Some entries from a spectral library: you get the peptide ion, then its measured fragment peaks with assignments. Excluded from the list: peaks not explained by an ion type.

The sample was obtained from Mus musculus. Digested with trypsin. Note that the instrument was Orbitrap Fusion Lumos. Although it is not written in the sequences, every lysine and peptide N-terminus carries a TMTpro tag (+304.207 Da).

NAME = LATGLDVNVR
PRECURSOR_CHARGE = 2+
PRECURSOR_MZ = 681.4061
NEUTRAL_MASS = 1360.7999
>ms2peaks
1. [175.119,37] = y1
2. [186.124,4] = int. VN-CO
3. [214.119,6] = int. VN
4. [257.161,6] = y2-NH3
5. [274.188,9] = y2
6. [286.140,3] = int. GLD
7. [305.215,21] = cleaved tag
8. [371.204,8] = y3-NH3
9. [387.187,4] = int. TGLD
10. [388.230,5] = y3
11. [390.304,15] = a1
12. [418.299,31] = b1
13. [487.301,100] = y4
14. [489.331,21] = b2
15. [585.299,4] = y5-NH3
16. [590.384,7] = b3
17. [602.328,7] = y5
18. [647.407,13] = b4
19. [760.490,8] = b5
20. [772.433,10] = y7
21. [873.478,13] = y8
22. [875.517,48] = b6
23. [944.517,30] = y9
24. [974.585,8] = b7
25. [1088.624,9] = b8
How sure: 0.99

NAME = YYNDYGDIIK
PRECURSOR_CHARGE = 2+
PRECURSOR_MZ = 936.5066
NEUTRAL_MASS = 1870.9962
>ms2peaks
1. [136.075,10] = imm Y
2. [305.214,43] = cleaved tag
3. [336.118,5] = int. DYG
4. [393.141,7] = int. YND
5. [440.282,32] = a1
6. [450.164,4] = int. NDYG
7. [451.146,4] = int. DYGD
8. [451.319,100] = y1
9. [468.277,73] = b1
10. [564.403,43] = y2
11. [603.345,10] = a2
12. [631.340,23] = b2
13. [677.487,40] = y3
14. [717.386,5] = a3
15. [745.383,16] = b3
16. [792.514,10] = y4
17. [849.535,24] = y5
18. [860.410,75] = b4
19. [927.495,4] = prec-H2O++
20. [995.478,9] = a5
21. [1012.599,31] = y6
22. [1023.472,18] = b5
23. [1080.494,13] = b6
24. [1127.622,8] = y7
25. [1177.502,4] = b7-H2O
26. [1195.519,98] = b7
27. [1241.668,12] = y8
28. [1280.609,6] = a8
29. [1308.606,31] = b8
30. [1404.725,14] = y9
31. [1421.690,24] = b9
How sure: 0.99

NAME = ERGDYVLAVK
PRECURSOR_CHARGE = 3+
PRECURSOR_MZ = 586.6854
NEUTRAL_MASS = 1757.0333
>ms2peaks
1. [136.075,19] = imm Y
2. [185.128,3] = int. LA
3. [305.214,10] = cleaved tag
4. [434.258,7] = b1
5. [451.320,78] = y1
6. [550.389,46] = y2
7. [590.357,3] = b2
8. [621.426,48] = y3
9. [654.370,7] = b9++
10. [734.509,26] = y4
11. [745.380,23] = b4-NH3
12. [762.407,100] = b4
13. [833.578,3] = y5
14. [897.475,4] = a5
15. [908.443,24] = b5-NH3
16. [925.471,34] = b5
17. [996.543,33] = a6
18. [996.643,10] = y6
19. [1007.513,12] = b6-NH3
20. [1024.541,44] = b6
21. [1109.628,23] = a7
22. [1120.598,5] = b7-NH3
23. [1137.624,50] = b7
24. [1180.662,19] = a8
25. [1191.631,4] = b8-NH3
26. [1208.660,57] = b8
27. [1279.732,18] = a9
28. [1307.727,12] = b9
29. [1308.731,18] = b9 13C
How sure: 0.99

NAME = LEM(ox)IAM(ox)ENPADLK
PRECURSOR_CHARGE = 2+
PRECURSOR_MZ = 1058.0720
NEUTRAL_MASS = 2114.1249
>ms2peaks
1. [305.213,100] = cleaved tag
2. [390.302,37] = a1
3. [418.298,67] = b1
4. [451.319,81] = y1
5. [519.348,22] = a2
6. [547.340,23] = b2
7. [564.403,70] = y2
8. [630.377,72] = b3-CH4SO
9. [679.428,30] = y3
10. [694.371,47] = b3
11. [814.498,42] = b5-CH4SO
12. [847.518,75] = y5
13. [878.495,38] = b5
14. [961.553,31] = y6
How sure: 0.99

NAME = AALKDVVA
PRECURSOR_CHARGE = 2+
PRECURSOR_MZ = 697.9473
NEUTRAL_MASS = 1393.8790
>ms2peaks
1. [305.213,12] = cleaved tag
2. [348.255,5] = a1
3. [376.250,24] = b1
4. [447.287,19] = b2
5. [532.377,2] = a3
6. [560.371,18] = b3
7. [647.403,2] = int. KDV
8. [732.456,3] = int. ALKD
9. [760.490,2] = int. LKDV
10. [835.521,10] = y5
11. [930.589,4] = y6-H2O
12. [992.672,12] = b4
13. [1001.633,2] = y7-H2O
14. [1019.639,14] = y7
15. [1090.676,7] = b5-NH3
16. [1107.698,100] = b5
17. [1178.773,6] = a6
18. [1206.766,66] = b6
19. [1277.838,10] = a7
20. [1305.833,48] = b7
How sure: 0.98